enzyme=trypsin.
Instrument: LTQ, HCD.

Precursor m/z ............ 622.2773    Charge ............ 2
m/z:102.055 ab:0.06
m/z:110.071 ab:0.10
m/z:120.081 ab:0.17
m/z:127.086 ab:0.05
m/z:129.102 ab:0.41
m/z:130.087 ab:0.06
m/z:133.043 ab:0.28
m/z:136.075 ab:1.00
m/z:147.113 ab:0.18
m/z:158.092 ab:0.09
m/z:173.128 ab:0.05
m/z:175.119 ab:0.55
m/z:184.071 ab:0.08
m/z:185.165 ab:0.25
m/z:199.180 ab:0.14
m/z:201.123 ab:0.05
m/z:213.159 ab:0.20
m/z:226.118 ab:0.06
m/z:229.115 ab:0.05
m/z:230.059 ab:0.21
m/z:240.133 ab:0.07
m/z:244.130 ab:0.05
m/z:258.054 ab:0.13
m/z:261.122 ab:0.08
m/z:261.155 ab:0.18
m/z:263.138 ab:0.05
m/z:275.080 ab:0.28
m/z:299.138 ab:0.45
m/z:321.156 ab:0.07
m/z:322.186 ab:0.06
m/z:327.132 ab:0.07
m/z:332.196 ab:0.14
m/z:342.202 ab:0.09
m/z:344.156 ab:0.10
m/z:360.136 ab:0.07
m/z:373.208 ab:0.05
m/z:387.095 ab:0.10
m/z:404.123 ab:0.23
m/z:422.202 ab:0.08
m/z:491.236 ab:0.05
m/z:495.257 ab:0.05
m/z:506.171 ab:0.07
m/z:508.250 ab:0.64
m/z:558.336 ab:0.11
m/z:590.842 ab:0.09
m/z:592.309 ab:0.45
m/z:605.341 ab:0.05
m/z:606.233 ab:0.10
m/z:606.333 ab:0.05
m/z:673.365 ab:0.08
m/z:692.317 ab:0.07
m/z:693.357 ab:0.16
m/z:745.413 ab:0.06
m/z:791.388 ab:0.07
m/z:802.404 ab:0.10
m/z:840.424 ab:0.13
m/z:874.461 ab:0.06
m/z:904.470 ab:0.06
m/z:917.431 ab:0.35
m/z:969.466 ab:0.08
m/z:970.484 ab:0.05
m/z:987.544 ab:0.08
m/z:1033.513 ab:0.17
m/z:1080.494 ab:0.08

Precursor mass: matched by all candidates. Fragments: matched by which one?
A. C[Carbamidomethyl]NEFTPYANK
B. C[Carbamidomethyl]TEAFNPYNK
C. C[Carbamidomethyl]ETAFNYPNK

A, peptide C[Carbamidomethyl]NEFTPYANK.

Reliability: 99%
Fragment ions: 147.113 y1 +K | 261.155 y2 +N | 332.196 y3 +A | 495.257 y4 +Y | 592.309 y5 +P | 693.357 y6 +T | 840.424 y7 +F | 969.466 y8 +E | 275.080 b2 +C[Carbamidomethyl]N | 404.123 b3 +E | 129.102 y1-H2O | 130.087 y1-NH3 | 244.130 y2-NH3 | 258.054 b2-NH3 | 387.095 b3-NH3 | 133.043 a1 | 102.055 immonium E | 120.081 immonium F | 136.075 immonium Y